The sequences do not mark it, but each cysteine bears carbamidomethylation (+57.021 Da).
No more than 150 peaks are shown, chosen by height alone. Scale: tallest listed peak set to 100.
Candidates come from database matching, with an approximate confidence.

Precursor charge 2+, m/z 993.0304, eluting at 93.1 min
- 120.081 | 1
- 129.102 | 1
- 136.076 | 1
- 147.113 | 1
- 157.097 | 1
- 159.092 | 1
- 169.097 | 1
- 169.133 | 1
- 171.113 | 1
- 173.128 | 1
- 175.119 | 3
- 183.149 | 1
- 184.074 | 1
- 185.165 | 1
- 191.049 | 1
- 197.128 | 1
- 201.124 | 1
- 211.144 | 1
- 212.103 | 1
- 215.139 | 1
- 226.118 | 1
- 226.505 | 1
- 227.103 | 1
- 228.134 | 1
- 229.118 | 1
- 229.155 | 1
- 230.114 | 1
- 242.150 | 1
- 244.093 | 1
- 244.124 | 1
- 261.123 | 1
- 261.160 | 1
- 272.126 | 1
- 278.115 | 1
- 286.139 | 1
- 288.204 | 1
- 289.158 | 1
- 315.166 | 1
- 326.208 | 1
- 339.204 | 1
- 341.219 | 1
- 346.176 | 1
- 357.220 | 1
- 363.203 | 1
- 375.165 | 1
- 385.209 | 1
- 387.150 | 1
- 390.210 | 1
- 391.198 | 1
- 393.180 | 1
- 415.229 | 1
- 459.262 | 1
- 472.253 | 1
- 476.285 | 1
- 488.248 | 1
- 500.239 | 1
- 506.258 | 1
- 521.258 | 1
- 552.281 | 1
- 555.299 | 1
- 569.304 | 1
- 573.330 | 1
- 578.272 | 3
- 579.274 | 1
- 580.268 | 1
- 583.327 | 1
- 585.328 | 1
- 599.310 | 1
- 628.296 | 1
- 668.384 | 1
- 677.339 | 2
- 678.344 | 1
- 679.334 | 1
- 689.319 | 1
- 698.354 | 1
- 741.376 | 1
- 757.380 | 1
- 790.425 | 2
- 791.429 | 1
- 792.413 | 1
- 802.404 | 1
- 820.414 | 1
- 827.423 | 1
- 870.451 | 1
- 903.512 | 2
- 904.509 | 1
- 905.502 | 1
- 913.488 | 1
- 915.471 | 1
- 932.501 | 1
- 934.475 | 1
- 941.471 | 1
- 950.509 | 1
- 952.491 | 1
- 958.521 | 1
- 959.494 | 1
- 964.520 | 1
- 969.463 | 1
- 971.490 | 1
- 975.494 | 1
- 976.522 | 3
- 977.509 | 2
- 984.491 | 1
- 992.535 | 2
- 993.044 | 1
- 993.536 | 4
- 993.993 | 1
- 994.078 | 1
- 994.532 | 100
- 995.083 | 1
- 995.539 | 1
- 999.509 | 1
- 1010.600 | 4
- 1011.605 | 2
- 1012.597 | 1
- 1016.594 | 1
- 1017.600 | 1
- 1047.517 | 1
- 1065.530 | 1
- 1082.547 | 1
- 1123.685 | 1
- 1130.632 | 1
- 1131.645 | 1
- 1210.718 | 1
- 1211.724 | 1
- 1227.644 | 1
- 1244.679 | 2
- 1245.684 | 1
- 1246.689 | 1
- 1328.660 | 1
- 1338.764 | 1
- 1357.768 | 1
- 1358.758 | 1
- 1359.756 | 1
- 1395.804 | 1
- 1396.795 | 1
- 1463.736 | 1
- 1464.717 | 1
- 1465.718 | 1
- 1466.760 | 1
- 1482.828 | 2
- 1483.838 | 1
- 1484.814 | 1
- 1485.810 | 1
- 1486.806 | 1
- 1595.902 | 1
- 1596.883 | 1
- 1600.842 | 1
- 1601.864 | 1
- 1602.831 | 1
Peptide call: LDGVN[Deamidated]QLNNLVLIGMTNR
ID confidence: weak, 50%
Close rivals: LDGVN[Deamidated]QLNNVLLIGMTNR, very weak, 25%
Annotation, assuming the first:
578.272,y5
175.119,y1
1244.679,y11
903.512,y8
1245.684,y11 13C
1357.768,y12
904.509,y8 13C
1130.632,y10
286.139,b3
1600.842,y14
579.274,y5 13C
1016.594,y9
1246.689,y11 13C2
1131.645,y10 13C
229.118,b2
201.124,a2
1485.810,y13
1017.600,y9 13C
628.296,b6
1082.547,b10
1486.806,y13 13C
390.210,y3
521.258,y4
792.413,y14-NH3 2+
272.126,int(DGV)
500.239,b5
289.158,y2
969.463,b9
387.150,int(DGVN[Deamidated])
1227.644,y11-NH3
1065.530,b10-NH3
385.209,b4
741.376,b7
941.471,a9
870.451,y16-NH3 2+

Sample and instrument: The sample analysed here came from Sporothrix sp. For digestion, trypsin was used. MS instrument: Orbitrap Exploris 480 | fragmentation: HCD.